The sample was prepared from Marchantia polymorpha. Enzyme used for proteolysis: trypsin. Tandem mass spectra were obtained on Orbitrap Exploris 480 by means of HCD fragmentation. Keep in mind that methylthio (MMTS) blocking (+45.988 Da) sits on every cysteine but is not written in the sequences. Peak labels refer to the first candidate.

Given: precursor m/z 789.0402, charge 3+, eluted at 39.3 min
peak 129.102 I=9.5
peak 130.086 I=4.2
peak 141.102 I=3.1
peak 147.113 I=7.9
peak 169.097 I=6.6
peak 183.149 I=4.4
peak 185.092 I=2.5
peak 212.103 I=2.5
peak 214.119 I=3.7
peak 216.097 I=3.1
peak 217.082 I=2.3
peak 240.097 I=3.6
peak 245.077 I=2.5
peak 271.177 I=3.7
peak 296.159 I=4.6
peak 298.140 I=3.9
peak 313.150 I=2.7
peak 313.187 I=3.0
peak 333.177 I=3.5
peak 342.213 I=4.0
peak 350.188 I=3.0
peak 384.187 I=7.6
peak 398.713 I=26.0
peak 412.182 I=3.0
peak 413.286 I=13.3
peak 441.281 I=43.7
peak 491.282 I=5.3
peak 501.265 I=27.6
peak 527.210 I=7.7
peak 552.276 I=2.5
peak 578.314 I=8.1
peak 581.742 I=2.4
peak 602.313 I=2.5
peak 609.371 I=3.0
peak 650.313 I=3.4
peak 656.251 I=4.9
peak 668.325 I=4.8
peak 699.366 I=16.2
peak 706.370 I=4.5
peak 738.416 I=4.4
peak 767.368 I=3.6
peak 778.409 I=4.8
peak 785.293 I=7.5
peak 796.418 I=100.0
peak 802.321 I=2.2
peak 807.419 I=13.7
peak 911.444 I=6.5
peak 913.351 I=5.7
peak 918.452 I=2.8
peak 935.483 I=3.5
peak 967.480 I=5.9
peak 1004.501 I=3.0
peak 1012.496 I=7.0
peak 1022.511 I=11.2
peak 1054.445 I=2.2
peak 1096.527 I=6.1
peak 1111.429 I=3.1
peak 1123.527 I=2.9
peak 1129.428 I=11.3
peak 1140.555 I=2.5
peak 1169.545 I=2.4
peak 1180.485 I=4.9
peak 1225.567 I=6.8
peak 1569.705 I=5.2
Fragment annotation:
y1+	147.113
y3+	333.177
y5+	501.265
y6+	602.313
y7+	699.366
y7++	350.188
y8+	796.418
y8++	398.713
y9+	911.444
y10+	1012.496
y11+	1140.555
b3+	271.177
b4+	342.213
b5+	441.281
b7+	609.371
b8+	738.416
b10+	967.480
b11+	1096.527
b12+	1225.567
b15+	1569.705
y1-H2O+	129.102
y1-NH3+	130.086
y8-H2O+	778.409
y11-NH3+	1123.527
a5+	413.286
PA-CO internal	141.102
PA internal	169.097
AAA internal	214.119
TD internal	217.082
DE internal	245.077
PPT internal	296.159
PAE internal	298.140
AAAV internal	313.187
PAEN internal	412.182
PAEND internal	527.210
PAENDE internal	656.251
Leading candidate: KAAAVPAENDEEQTDPPTPAGEK [confident, 99%]
Calculated monoisotopic mass: 2364.1081 Da
Matched intensity: 73%
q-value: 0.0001
Observed mass: 2364.099 Da